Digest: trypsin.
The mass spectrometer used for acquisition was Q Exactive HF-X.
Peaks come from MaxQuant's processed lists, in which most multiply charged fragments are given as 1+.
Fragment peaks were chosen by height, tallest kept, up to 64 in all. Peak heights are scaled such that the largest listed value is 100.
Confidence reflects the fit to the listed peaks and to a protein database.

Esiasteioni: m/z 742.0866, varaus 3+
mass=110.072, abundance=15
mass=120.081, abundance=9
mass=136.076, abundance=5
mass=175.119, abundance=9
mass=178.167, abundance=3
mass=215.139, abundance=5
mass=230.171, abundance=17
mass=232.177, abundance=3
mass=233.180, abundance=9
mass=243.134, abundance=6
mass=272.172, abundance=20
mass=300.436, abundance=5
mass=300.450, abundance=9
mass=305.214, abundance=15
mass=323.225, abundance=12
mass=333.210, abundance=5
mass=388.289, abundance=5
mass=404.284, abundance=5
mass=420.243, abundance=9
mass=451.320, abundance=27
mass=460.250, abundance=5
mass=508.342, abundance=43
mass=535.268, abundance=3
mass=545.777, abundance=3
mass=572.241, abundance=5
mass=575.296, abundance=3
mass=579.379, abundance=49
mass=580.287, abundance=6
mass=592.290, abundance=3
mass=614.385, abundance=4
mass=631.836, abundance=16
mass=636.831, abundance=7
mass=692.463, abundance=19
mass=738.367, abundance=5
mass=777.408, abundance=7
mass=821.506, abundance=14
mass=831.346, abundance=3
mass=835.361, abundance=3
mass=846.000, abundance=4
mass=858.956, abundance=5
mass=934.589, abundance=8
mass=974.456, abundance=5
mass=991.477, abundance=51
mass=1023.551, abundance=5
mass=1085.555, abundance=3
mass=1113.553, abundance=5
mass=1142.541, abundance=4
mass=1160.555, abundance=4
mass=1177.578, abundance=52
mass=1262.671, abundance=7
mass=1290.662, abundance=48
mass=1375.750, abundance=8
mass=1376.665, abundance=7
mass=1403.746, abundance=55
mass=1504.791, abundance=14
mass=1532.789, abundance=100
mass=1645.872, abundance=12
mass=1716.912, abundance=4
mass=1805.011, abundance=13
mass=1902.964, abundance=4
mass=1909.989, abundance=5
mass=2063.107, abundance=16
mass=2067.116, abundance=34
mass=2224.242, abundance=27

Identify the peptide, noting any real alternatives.
1. (tmtpro)-DDRGQDVSILEIAGK(tmtpro) | high, 99%

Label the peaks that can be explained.
215.139,int LE-CO
243.134,int LE
305.214,intact tag
420.243,b(1)
451.320,y(1)
508.342,y(2)
535.268,b(2)
545.777,b(7)++
579.379,y(3)
580.287,b(8)-H2O++
636.831,b(9)-H2O++
692.463,y(4)
821.506,y(5)
858.956,b(13)++
934.589,y(6)
974.456,b(6)-NH3
991.477,b(6)
1160.555,b(8)-NH3
1177.578,b(8)
1262.671,a(9)
1290.662,b(9)
1375.750,a(10)
1403.746,b(10)
1504.791,a(11)
1532.789,b(11)
1645.872,b(12)
1716.912,b(13)
1805.011,y(14)
2224.242,precursor

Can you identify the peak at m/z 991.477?
The peak at m/z 991.477 belongs to b(6), i.e. the first 6 residues (DDRGQD), charge 1+.